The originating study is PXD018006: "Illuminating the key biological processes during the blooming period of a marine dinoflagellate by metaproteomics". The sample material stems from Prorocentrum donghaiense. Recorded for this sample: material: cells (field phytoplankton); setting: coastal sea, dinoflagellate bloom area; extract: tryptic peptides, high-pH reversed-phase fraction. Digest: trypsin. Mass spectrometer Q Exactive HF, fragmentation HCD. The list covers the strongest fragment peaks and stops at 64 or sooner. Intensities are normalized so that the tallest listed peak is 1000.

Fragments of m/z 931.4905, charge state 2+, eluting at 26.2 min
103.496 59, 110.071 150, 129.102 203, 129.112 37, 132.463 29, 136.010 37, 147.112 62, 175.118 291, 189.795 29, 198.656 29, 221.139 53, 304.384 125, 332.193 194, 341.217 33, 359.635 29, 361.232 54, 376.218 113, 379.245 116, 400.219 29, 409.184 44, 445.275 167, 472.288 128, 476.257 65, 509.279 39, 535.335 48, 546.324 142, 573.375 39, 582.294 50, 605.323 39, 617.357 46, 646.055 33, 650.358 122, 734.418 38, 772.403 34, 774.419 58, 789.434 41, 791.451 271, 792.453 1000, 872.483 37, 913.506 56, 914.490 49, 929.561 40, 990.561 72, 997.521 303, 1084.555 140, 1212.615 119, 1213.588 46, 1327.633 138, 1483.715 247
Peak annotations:
175.12,y1 +R
472.29,y4 +PTV
772.40,y7 +GGW
997.52,y10 +PGA
1084.56,y11 +S
1212.62,y12 +Q
1327.63,y13 +D
1483.72,y15 +GV
379.25,b3 +KIH
535.34,b5 +GV
650.36,b6 +D
361.23,b3-H2O
409.18,internal HGVD
110.07,Imm-H
129.11,Imm-R
Proposed sequence: KIHGVDQSPGAGGWPTVR, 90%
Elemental formula: C82H128N26O24
Error: +3.7 ppm
Matched intensity: 37%
Backbone bonds with an ion: 8 of 17
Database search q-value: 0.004